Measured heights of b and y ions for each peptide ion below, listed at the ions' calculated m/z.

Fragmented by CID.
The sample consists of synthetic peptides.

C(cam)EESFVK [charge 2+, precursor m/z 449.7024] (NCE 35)
```text
* <p m="147.1128" h="150"/> y1
* <p m="246.1812" h="130"/> y2
* <p m="290.0805" h="280"/> b2
* <p m="393.2496" h="110"/> y3
* <p m="419.1231" h="140"/> b3
* <p m="480.2816" h="310"/> y4
* <p m="506.1552" h="30"/> b4
* <p m="609.3243" h="999"/> y5
* <p m="653.2236" h="40"/> b5
* <p m="738.3668" h="100"/> y6
* <p m="752.2920" h="100"/> b6
```

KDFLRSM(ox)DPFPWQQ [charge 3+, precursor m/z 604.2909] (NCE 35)
```text
* <p m="275.1350" h="10"/> y2
* <p m="505.2422" h="40"/> b8++
* <p m="558.2671" h="90"/> y4
* <p m="627.3028" h="180"/> b10++
* <p m="675.8292" h="40"/> b11++
* <p m="768.8688" h="310"/> b12++
* <p m="802.3882" h="10"/> y6
* <p m="832.8981" h="999"/> b13++
```

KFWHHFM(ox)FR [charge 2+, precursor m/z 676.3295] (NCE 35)
```text
* <p m="276.1707" h="29"/> b2
* <p m="300.1581" h="86"/> b4++
* <p m="445.7081" h="171"/> y6++
* <p m="462.2500" h="86"/> b3
* <p m="469.2228" h="86"/> y3
* <p m="515.7394" h="57"/> b7++
* <p m="538.7478" h="314"/> y7++
* <p m="589.2736" h="114"/> b8++
* <p m="599.3089" h="285"/> b4
* <p m="612.2820" h="999"/> y8++
* <p m="616.2912" h="257"/> y4
* <p m="736.3678" h="143"/> b5
* <p m="753.3501" h="400"/> y5
* <p m="883.4362" h="86"/> b6
* <p m="890.4090" h="285"/> y6
* <p m="1076.4883" h="114"/> y7
* <p m="1177.5400" h="57"/> b8
```

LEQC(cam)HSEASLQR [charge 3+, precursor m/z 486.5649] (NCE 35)
```text
* <p m="152.0924" h="17"/> y2++
* <p m="243.1339" h="396"/> b2
* <p m="287.6690" h="34"/> y5++
* <p m="303.1775" h="69"/> y2
* <p m="334.6447" h="34"/> b5++
* <p m="371.1925" h="52"/> b3
* <p m="378.1607" h="34"/> b6++
* <p m="395.7063" h="34"/> y7++
* <p m="416.2616" h="86"/> y3
* <p m="442.6820" h="190"/> b7++
* <p m="464.2358" h="172"/> y8++
* <p m="478.2005" h="86"/> b8++
* <p m="503.2936" h="224"/> y4
* <p m="521.7166" h="17"/> b9++
* <p m="544.2511" h="344"/> y9++
* <p m="574.3307" h="258"/> y5
* <p m="608.2804" h="999"/> y10++
* <p m="642.2879" h="34"/> b11++
* <p m="668.2820" h="34"/> b5
* <p m="672.8017" h="723"/> y11++
* <p m="703.3734" h="52"/> y6
* <p m="790.4053" h="52"/> y7
* <p m="927.4643" h="17"/> y8
```

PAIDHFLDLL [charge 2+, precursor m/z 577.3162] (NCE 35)
```text
* <p m="245.1860" h="60"/> y2
* <p m="341.1714" h="20"/> b6++
* <p m="360.2129" h="20"/> y3
* <p m="397.2082" h="50"/> b4
* <p m="455.2269" h="999"/> b8++
* <p m="473.2970" h="10"/> y4
* <p m="511.7689" h="649"/> b9++
* <p m="534.2671" h="60"/> b5
* <p m="620.3654" h="30"/> y5
* <p m="681.3355" h="80"/> b6
* <p m="757.4243" h="30"/> y6
* <p m="794.4196" h="190"/> b7
* <p m="872.4512" h="30"/> y7
* <p m="909.4465" h="440"/> b8
* <p m="985.5353" h="60"/> y8
* <p m="1022.5306" h="160"/> b9
* <p m="1056.5724" h="20"/> y9
```

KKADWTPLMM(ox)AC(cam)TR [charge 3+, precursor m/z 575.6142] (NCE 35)
```text
* <p m="175.1190" h="90"/> y1
* <p m="222.1343" h="10"/> b4++
* <p m="254.1208" h="20"/> y4++
* <p m="257.1972" h="40"/> b2
* <p m="276.1666" h="90"/> y2
* <p m="315.1739" h="20"/> b5++
* <p m="327.6385" h="60"/> y5++
* <p m="328.2343" h="50"/> b3
* <p m="365.6978" h="100"/> b6++
* <p m="393.1588" h="200"/> y6++
* <p m="414.2242" h="80"/> b7++
* <p m="436.1973" h="240"/> y3
* <p m="443.2613" h="130"/> b4
* <p m="449.7008" h="50"/> y7++
* <p m="470.7662" h="340"/> b8++
* <p m="498.2272" h="999"/> y8++
* <p m="507.2344" h="340"/> y4
* <p m="536.2864" h="380"/> b9++
* <p m="548.7510" h="400"/> y9++
* <p m="609.8041" h="180"/> b10++
* <p m="629.3406" h="110"/> b5
* <p m="641.7907" h="90"/> y10++
* <p m="645.3227" h="150"/> b11++
* <p m="654.2698" h="420"/> y5
* <p m="699.3041" h="90"/> y11++
* <p m="725.3380" h="140"/> b12++
* <p m="730.3882" h="420"/> b6
* <p m="734.8227" h="200"/> y12++
* <p m="775.8618" h="140"/> b13++
* <p m="785.3103" h="330"/> y6
* <p m="798.8702" h="579"/> y13++
* <p m="827.4410" h="20"/> b7
* <p m="898.3943" h="60"/> y7
* <p m="940.5251" h="100"/> b8
* <p m="995.4471" h="110"/> y8
* <p m="1071.5656" h="20"/> b9
```

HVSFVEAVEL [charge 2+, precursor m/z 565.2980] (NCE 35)
```text
* <p m="261.1445" h="240"/> y2
* <p m="360.2129" h="50"/> y3
* <p m="385.6952" h="120"/> b7++
* <p m="431.2500" h="50"/> y4
* <p m="435.2294" h="839"/> b8++
* <p m="471.2350" h="20"/> b4
* <p m="499.7507" h="999"/> b9++
* <p m="570.3035" h="30"/> b5
* <p m="659.3610" h="10"/> y6
* <p m="699.3461" h="100"/> b6
* <p m="770.3832" h="220"/> b7
* <p m="869.4516" h="889"/> b8
* <p m="998.4942" h="170"/> b9
```